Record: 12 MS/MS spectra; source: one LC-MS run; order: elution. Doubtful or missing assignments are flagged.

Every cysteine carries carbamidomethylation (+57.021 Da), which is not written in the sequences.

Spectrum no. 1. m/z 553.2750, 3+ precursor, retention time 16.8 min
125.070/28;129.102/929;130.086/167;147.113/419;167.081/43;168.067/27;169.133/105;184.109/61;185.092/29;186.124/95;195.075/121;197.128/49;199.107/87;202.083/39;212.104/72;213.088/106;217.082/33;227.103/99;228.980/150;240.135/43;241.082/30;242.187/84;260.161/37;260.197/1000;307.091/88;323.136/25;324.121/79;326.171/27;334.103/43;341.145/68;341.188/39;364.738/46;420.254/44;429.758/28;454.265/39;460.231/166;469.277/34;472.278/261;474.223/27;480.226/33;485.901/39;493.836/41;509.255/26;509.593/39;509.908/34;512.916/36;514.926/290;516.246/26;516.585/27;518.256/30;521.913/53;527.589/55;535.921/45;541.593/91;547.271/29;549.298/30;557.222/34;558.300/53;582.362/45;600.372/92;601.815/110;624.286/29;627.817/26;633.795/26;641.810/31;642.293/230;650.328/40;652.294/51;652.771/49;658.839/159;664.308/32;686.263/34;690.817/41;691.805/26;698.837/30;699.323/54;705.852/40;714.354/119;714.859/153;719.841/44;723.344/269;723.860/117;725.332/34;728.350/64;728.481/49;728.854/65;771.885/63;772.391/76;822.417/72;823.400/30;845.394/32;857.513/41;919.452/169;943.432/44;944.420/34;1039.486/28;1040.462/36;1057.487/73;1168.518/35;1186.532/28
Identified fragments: y1 +K = 147.113, y2 +I = 260.197, y4 +PD = 472.278, y5 +K = 600.372, y6^2+ +K = 364.738, y7 +E = 857.513, y9^2+ +EE = 558.300, y10^2+ +S = 601.815, y11^2+ +N = 658.839, y13^2+ +PE = 771.885, y13^3+ = 514.926, b2 +NP = 212.104, b3 +E = 341.145, y1-H2O = 129.102, y1-NH3 = 130.086, y2-H2O = 242.187, y4-H2O = 454.265, y5-H2O = 582.362, y7-H2O^2+ = 420.254, y9-H2O^2+ = 549.298, y11-NH3^2+ = 650.328, y12-H2O^2+ = 714.354, b2-NH3 = 195.075, b3-H2O = 323.136, b3-NH3 = 324.121, b10-NH3 = 1168.518, a2 = 184.109, precursor-NH3^3+ = 547.271, int PDI = 326.171, int KKPD = 469.277, int PENSE = 557.222, int PENSEE = 686.263, y12-H2O^2+ isotope = 714.859, y13^2+ isotope = 772.391
ID: NPENSEEEKKPDIK selected as M+1 (firm)

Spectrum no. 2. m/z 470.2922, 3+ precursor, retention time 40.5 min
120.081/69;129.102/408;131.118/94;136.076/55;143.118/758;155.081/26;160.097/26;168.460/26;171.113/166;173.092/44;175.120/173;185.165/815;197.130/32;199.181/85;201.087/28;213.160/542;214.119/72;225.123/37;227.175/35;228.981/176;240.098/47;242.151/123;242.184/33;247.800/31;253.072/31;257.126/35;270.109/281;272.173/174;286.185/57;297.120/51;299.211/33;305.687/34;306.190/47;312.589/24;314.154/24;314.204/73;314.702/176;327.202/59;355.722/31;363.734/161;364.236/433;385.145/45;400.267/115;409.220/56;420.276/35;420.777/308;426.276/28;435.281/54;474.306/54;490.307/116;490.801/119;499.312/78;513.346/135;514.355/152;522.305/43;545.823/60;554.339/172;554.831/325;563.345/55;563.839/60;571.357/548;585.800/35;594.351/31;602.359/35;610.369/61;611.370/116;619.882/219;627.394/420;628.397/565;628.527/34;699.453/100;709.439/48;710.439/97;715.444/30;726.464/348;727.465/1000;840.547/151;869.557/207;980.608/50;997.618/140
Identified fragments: y1 +R = 175.120, y4 +SLV = 474.306, y5 +P = 571.357, y5^2+ = 286.185, y8 +GVK(me) = 869.557, y8^2+ = 435.281, y9 +Q = 997.618, y9^2+ = 499.312, y10^2+ +Q = 563.345, y11^2+ +L = 619.882, b2 +GL = 171.113, y5-NH3 = 554.339, y8-H2O^2+ = 426.276, y9-NH3 = 980.608, y9-H2O^2+ = 490.307, y9-NH3^2+ = 490.801, y10-NH3^2+ = 554.831, y11-NH3^2+ = 611.370, b5-H2O = 522.305, a2 = 143.118, int GVK(me) = 299.211, int K(me)PS = 327.202
ID: GLLQQGVK(me)PSLVR (tentative)

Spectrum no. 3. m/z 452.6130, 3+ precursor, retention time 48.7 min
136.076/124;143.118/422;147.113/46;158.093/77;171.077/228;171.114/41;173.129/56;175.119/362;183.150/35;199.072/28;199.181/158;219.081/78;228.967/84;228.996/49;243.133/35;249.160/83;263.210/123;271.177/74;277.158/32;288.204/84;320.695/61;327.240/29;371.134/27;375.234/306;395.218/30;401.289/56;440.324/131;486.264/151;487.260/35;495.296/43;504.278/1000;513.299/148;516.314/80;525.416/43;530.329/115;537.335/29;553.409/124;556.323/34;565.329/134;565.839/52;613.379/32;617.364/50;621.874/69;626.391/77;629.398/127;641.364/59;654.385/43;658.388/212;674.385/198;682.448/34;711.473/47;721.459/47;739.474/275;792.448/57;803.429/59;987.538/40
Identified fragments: y1 +R = 175.119, y2 +L = 288.204, y3 +S = 375.234, y4 +E = 504.278, y5 +I = 617.364, y6 +G = 674.385, y7 +E = 803.429, y9 +AL = 987.538, y10^2+ +K(me) = 565.329, y11^2+ +I = 621.874, b4 = 440.324, b5 +L = 553.409, b6 +E = 682.448, b7 +G = 739.474, y1-NH3 = 158.093, y2-NH3 = 271.177, y4-H2O = 486.264, y10-H2O^2+ = 556.323, b7-H2O = 721.459, a2 = 199.181, a5 = 525.416, a7 = 711.473, int GI-CO = 143.118, int GI = 171.114, int LE = 243.133, int IK(me)A = 327.240
ID: LIK(me)ALEGIESLR (good)

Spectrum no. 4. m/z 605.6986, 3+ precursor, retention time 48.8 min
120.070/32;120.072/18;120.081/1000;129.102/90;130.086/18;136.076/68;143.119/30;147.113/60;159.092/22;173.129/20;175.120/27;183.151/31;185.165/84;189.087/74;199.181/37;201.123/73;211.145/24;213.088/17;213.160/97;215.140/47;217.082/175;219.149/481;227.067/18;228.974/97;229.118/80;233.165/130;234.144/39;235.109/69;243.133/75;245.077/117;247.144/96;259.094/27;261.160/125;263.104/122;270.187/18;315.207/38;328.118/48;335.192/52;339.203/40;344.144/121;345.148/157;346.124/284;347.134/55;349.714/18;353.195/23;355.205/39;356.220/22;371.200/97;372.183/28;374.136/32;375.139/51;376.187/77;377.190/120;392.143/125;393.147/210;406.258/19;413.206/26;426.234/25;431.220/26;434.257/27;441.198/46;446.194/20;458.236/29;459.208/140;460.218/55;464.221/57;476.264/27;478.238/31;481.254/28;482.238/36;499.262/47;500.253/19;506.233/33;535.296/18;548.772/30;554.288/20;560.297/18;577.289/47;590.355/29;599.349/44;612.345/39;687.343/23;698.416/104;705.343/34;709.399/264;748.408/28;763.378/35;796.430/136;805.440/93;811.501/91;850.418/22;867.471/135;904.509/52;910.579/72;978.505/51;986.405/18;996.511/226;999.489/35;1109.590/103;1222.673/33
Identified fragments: y1 +K = 147.113, y2 +S = 234.144, y3 +T = 335.192, y4 +V = 434.257, y6 +GV = 590.355, y8 +SA = 748.408, y9 +G = 805.440, y10 +V = 904.509, b6 = 599.349, b7 +V = 698.416, b7^2+ = 349.714, b8 +L = 811.501, b8^2+ = 406.258, b9 +V = 910.579, y1-H2O = 129.102, y1-NH3 = 130.086, y3-H2O^2+ = 159.092
ID: KGTIAQVLVVGSAGVVTSK selected as M+1 (good)

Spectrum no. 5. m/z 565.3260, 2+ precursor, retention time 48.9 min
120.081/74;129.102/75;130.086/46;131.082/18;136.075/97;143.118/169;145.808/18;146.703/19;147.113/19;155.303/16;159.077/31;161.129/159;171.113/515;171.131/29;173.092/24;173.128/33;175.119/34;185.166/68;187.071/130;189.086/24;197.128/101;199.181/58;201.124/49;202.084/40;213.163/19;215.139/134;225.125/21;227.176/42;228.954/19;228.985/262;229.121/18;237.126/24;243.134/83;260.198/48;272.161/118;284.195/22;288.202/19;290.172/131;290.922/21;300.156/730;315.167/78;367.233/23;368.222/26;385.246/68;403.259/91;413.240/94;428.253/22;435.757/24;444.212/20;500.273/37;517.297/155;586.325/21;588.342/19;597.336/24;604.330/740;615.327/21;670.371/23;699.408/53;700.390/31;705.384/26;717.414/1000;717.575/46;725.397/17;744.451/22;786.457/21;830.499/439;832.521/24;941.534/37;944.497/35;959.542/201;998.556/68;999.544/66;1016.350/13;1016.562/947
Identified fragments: y1 +K = 147.113, y2 +E(me) = 290.172, y3 +L = 403.259, y4 +N = 517.297, y5 +S = 604.330, y6 +L = 717.414, y7 +I = 830.499, y8 +E = 959.542, y9 +G = 1016.562, b2 +IG = 171.113, b3 +E = 300.156, b4 +I = 413.240, y1-H2O = 129.102, y1-NH3 = 130.086, y3-H2O = 385.246, y4-NH3 = 500.273, y5-H2O = 586.325, y6-H2O = 699.408, y6-NH3 = 700.390, y8-H2O = 941.534, y9-H2O = 998.556, y9-NH3 = 999.544, a2 = 143.118, a3 = 272.161, int GE-CO = 159.077, int LS-CO = 173.128, int GE = 187.071, int IL-CO = 199.181, int LS = 201.124, int SN = 202.084, int EI-CO = 215.139, int EI-H2O = 225.125, int IL = 227.176, int EI = 243.134, int LSN = 315.167, int ILSN = 428.253
ID: IGEILSNLE(me)K (fair); alternatively IGEILSNLEK(me) (speculative)

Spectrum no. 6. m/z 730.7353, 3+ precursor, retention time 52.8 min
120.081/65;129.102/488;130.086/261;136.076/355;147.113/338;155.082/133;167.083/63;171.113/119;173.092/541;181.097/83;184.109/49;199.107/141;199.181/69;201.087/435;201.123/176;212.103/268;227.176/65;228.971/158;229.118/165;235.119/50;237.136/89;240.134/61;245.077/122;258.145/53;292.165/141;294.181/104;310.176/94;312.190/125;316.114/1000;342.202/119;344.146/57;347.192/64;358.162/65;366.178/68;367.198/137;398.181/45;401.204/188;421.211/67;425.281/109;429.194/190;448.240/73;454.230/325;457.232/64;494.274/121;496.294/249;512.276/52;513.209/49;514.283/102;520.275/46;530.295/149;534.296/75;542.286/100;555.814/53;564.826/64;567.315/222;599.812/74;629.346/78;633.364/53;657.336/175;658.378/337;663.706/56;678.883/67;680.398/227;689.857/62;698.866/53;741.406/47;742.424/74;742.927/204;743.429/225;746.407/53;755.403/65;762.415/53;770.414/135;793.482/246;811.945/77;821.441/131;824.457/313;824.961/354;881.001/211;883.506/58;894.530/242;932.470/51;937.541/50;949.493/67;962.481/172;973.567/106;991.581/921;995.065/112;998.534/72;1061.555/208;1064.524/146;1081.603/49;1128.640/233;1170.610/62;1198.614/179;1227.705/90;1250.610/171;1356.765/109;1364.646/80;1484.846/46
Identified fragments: y1 +K = 147.113, y2 +Y = 310.176, y3 +G = 367.198, y4 +S = 454.230, y5 +I = 567.315, y6 +I = 680.398, y7 +I = 793.482, y8 +T = 894.530, y9 +P = 991.581, y9^2+ = 496.294, y10 +H = 1128.640, y10^2+ = 564.826, y11 +V = 1227.705, y12 +E = 1356.765, y12^2+ = 678.883, y13 +K = 1484.846, y13^2+ = 742.927, y14^2+ +Y = 824.457, y15^2+ +L = 881.001, y16^2+ +L = 937.541, y17^2+ +D = 995.065, y17^3+ = 663.706, b2 +AE = 201.087, b3 +D = 316.114, b4 +L = 429.194, b5 +L = 542.286, b8 +YKE = 962.481, b9 +V = 1061.555, b10 +H = 1198.614, b10^2+ = 599.812, b12^2+ +PT = 698.866, b13^2+ +I = 755.403, b14^2+ +I = 811.945, y1-H2O = 129.102, y1-NH3 = 130.086, y2-H2O = 292.165, y9-H2O = 973.567, y10-H2O^2+ = 555.814, b12-H2O^2+ = 689.857, a2 = 173.092, a4 = 401.204, a10 = 1170.610, int PT-CO = 171.113, int PT-H2O = 181.097, int PT = 199.107, int LL-CO = 199.181, int IS = 201.123, int LL = 227.176, int DL = 229.118, int HP = 235.119, int VH = 237.136, int KE-H2O = 240.134, int ED = 245.077, int KE = 258.145, int PTI-H2O = 294.181, int PTI = 312.190, int DLL = 342.202, int EDL = 358.162, int EVH = 366.178, int YKE = 421.211, int KEVH = 494.274, int YKEV = 520.275, int LYKE = 534.296, Y immonium = 136.076, y13^2+ isotope = 743.429, y14^2+ isotope = 824.961
ID: AEDLLYKEVHPTIIISGYK selected as M+1 (firm)

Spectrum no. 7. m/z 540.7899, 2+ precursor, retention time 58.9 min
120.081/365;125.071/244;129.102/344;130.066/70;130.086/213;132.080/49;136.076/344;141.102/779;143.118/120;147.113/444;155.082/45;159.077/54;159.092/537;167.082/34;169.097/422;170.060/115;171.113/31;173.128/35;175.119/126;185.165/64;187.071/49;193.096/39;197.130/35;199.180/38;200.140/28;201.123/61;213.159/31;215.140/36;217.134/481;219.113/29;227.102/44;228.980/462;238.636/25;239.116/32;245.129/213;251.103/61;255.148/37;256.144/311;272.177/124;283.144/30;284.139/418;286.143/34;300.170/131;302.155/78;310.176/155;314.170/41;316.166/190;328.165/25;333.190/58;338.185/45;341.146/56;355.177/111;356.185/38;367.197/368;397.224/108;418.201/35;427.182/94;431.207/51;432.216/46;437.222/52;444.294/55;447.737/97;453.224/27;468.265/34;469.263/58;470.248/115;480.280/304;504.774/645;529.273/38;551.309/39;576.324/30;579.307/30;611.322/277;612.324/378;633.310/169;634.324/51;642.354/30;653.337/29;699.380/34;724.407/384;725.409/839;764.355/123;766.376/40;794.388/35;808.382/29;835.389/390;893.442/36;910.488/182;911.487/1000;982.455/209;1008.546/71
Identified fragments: y1 +K = 147.113, y2 +Y = 310.176, y3 +G = 367.197, y4 +L = 480.280, y5 +M = 611.322, y6 +L = 724.407, y7 +W = 910.488, b2 +AP = 169.097, b3 +W = 355.177, b4 +L = 468.265, y1-H2O = 129.102, y1-NH3 = 130.086, a2 = 141.102, int MLG = 302.155, int PWL = 397.224, Y immonium = 136.076, W immonium = 159.092, y5 isotope = 612.324, y6 isotope = 725.409, y7 isotope = 911.487
ID: APWLMLGYK selected as M+2 (good)

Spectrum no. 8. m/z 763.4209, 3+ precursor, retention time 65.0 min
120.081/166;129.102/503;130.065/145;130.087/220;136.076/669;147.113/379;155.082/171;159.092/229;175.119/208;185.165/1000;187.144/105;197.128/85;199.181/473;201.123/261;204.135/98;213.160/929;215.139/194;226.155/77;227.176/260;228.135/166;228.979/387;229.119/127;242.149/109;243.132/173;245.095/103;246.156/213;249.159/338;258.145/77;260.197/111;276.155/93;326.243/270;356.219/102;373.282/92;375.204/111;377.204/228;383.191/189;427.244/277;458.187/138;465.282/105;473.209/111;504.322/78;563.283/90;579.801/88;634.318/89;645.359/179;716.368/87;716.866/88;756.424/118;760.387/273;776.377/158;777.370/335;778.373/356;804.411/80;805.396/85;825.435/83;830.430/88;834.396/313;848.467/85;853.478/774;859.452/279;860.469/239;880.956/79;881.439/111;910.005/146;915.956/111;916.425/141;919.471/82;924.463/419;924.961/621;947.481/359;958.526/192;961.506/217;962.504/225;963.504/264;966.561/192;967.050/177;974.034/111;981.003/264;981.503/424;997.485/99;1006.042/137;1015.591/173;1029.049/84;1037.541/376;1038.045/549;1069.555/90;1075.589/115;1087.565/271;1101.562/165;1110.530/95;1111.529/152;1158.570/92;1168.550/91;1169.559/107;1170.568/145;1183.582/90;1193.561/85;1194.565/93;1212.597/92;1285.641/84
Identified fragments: y1 +K = 147.113, y2 +E = 276.155, y3 +T = 377.204, y4 +W = 563.283, y5 +A = 634.318, y12^2+ = 716.368, y16^2+ = 924.463, y17^2+ +L = 981.003, y18^2+ +L = 1037.541, b2 +IV = 213.160, b3 +L = 326.243, b18^2+ = 1006.042, y1-H2O = 129.102, y1-NH3 = 130.087, y2-H2O = 258.145, y16-NH3^2+ = 915.956, b16-H2O^2+ = 853.478, a2 = 185.165, W immonium = 159.092, y12^2+ isotope = 716.866, y16^2+ isotope = 924.961, y17^2+ isotope = 981.503, y18^2+ isotope = 1038.045
ID: IVLLSTIDRPMQIGN(deam)AWTEK selected as M+2 (tentative); alternatively IVLLSTIDRPMQ(deam)IGNAWTEK selected as M+2 (speculative); alternatively IVLLSTIDRPMQIGNAWTEK selected as M+3 (speculative)

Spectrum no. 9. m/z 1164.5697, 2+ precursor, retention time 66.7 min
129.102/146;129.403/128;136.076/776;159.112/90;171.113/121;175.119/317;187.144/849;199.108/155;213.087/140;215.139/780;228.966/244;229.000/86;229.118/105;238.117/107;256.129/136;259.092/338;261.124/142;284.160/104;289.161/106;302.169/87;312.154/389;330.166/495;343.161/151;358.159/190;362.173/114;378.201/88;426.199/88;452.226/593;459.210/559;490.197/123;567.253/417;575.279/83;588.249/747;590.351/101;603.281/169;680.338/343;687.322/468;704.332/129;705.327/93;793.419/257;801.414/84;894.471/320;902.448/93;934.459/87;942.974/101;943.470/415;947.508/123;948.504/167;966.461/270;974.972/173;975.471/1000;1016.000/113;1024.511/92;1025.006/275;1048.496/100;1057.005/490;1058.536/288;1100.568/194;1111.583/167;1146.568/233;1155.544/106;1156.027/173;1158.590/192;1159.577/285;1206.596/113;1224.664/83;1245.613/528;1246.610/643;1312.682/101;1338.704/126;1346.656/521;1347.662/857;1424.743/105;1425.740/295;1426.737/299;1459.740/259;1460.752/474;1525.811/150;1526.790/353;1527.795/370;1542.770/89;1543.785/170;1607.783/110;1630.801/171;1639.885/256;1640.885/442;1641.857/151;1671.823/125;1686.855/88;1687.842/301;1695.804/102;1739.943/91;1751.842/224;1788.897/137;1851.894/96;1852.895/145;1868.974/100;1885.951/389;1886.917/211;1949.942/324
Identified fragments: y1 +R = 175.119, y2 +N = 289.161, y3 +Y = 452.226, y4 +D = 567.253, y5 +L = 680.338, y6 +L = 793.419, y7 +T = 894.471, y9 +TY = 1158.590, y10 +S = 1245.613, y11 +T = 1346.656, y12 +L = 1459.740, y16 = 1851.894, y17^2+ +P = 974.972, b2 +TI = 215.139, b3 +Y = 378.201, y17-CH4SO^2+ = 942.974, y17-NH3^2+ = 966.461, a2 = 187.144, int PTG-H2O = 238.117, int PTG = 256.129, int LTS-H2O = 284.160, int LTS = 302.169, int PTGS = 343.161, int YPT = 362.173, int PTGSM(ox) = 490.197, int PTGSM(ox)L = 603.281, Y immonium = 136.076, y17-CH4SO^2+ isotope = 943.470, y17^2+ isotope = 975.471, y10 isotope = 1246.610, y11 isotope = 1347.662, y12 isotope = 1460.752, y16 isotope = 1852.895
ID: TIYPTGSM(ox)LTSTYTLLDYNR selected as M+2 (firm)

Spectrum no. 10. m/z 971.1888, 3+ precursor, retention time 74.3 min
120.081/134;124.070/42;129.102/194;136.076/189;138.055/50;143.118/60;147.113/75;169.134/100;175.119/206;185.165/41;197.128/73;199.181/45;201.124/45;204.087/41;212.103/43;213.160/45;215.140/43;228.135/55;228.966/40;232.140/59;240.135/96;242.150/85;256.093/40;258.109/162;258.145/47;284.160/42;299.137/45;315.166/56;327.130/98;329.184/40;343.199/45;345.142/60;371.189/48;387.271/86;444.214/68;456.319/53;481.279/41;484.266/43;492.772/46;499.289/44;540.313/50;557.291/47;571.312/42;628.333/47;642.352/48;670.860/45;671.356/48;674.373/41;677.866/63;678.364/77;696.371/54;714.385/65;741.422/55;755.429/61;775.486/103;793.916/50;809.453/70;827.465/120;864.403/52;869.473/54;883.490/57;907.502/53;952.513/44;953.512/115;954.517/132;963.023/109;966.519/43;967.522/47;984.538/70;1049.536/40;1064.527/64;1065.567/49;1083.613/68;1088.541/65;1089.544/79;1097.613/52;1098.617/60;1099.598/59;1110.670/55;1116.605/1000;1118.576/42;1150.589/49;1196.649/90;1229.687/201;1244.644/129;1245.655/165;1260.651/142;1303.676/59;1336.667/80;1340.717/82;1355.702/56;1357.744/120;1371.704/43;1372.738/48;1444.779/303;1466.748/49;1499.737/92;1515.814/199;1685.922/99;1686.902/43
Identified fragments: y1 +K = 147.113, b3 +KAE = 329.184, b5 +EV = 557.291, b6 +A = 628.333, b7 +L = 741.422, b8 +Q = 869.473, b10 +TI = 1083.613, b12 +QE = 1340.717, b12^2+ = 670.860, b23^2+ = 1260.651, y1-H2O = 129.102, b9-H2O = 952.513, b9-NH3 = 953.512, b18-H2O^2+ = 966.519, b12^2+ isotope = 671.356, b9-NH3 isotope = 954.517
ID: KAEEVALQTIQEIAQPISINDVELMK selected as M+1 (good)

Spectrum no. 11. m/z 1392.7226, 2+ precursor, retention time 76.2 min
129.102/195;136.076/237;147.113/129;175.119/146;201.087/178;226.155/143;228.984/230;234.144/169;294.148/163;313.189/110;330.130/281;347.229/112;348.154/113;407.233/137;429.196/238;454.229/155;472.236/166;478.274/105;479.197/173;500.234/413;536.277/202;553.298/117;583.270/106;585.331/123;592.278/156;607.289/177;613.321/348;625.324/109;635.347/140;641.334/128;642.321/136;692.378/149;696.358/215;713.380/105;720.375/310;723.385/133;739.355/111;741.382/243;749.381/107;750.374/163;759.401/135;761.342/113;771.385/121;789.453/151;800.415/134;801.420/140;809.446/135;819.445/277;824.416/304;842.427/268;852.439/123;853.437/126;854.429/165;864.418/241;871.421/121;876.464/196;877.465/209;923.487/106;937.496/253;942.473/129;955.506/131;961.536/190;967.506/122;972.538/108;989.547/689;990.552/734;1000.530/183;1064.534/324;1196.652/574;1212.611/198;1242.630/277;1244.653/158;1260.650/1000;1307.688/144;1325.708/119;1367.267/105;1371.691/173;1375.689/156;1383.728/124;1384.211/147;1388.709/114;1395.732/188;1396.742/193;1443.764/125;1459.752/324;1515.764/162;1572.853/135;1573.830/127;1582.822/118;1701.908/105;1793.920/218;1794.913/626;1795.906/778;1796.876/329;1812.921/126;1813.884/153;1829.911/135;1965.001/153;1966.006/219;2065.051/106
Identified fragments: y1 +K = 147.113, b2 +AE = 201.087, b3 +E = 330.130, b4 +V = 429.196, b5 +A = 500.234, b6 +L = 613.321, b7 +Q = 741.382, b8 +T = 842.427, b9 +I = 955.506, b11 +QE = 1212.611, b12 +I = 1325.708, b13 +A = 1396.742, y1-H2O = 129.102, y11-NH3 = 1242.630, b8-H2O = 824.416, b9-H2O = 937.496, b12-H2O = 1307.688, a7 = 713.380, precursor-NH3^2+ = 1383.728
ID: AEEVALQTIQEIAQPISIN(deam)DVELMK selected as M+1 (fair); alternatively AEEVALQTIQEIAQ(deam)PISINDVELMK selected as M+1 (speculative)

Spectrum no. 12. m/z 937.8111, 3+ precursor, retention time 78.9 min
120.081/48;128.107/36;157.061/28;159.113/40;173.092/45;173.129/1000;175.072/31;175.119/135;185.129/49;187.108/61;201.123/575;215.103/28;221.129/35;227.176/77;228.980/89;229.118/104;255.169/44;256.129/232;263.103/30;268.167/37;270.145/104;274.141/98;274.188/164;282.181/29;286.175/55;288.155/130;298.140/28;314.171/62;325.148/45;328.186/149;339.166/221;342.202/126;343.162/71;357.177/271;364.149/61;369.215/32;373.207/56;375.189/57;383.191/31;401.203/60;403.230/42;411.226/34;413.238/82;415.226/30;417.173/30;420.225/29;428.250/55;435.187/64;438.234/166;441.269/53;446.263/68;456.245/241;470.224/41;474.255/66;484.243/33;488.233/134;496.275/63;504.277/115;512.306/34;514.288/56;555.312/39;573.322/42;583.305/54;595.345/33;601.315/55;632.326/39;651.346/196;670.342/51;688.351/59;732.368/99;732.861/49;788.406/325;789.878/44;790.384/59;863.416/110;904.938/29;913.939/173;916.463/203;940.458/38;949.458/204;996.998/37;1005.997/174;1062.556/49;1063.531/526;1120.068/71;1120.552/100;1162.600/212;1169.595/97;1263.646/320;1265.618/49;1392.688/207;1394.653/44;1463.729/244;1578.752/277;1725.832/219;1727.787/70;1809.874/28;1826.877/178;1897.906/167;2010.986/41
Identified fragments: y4 = 504.277, y5 +F = 651.346, y6 +H = 788.406, y7 +Q = 916.463, y8 +F = 1063.531, y9 +V = 1162.600, y10 +T = 1263.646, y10^2+ = 632.326, y11 +E = 1392.688, y12 +A = 1463.729, y12^2+ = 732.368, y13 +D = 1578.752, y13^2+ = 789.878, y14 +F = 1725.832, y14^2+ = 863.416, y15 +T = 1826.877, y15^2+ = 913.939, y16 +A = 1897.906, y16^2+ = 949.458, y17 +L = 2010.986, y17^2+ = 1005.997, y18^2+ +I = 1062.556, y19^2+ +D = 1120.068, y20^2+ +V = 1169.595, b2 +SI = 201.123, b3 +S = 288.155, b4 +S = 375.189, b5 +V = 474.255, b6 +V = 573.322, b7 +D = 688.351, y15-NH3 = 1809.874, y15-H2O^2+ = 904.938, y16-H2O^2+ = 940.458, y17-H2O^2+ = 996.998, b3-H2O = 270.145, b4-H2O = 357.177, b5-H2O = 456.245, b6-H2O = 555.312, b7-H2O = 670.342, a2 = 173.129, a5 = 446.263, int SS-H2O = 157.061, int SV-CO = 159.113, int AT = 173.092, int SS = 175.072, int LA = 185.129, int SV = 187.108, int VD = 215.103, int IL = 227.176, int DI = 229.118, int SSV-H2O = 256.129, int FD = 263.103, int SSV = 274.141, int VVD = 314.171, int VDI = 328.186, int DIL = 342.202, int SVVD = 401.203, int ATFD = 435.187, F immonium = 120.081, y13^2+ isotope = 790.384
ID: SISSVVDILATFDAETVFQHFT(fo)EVK (good)

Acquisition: The sample: organism: Metallosphaera javensis; material: whole cells; treatment: none (host monoculture). Digested with trypsin. Acquisition details: instrument Orbitrap Exploris 480, fragmentation HCD.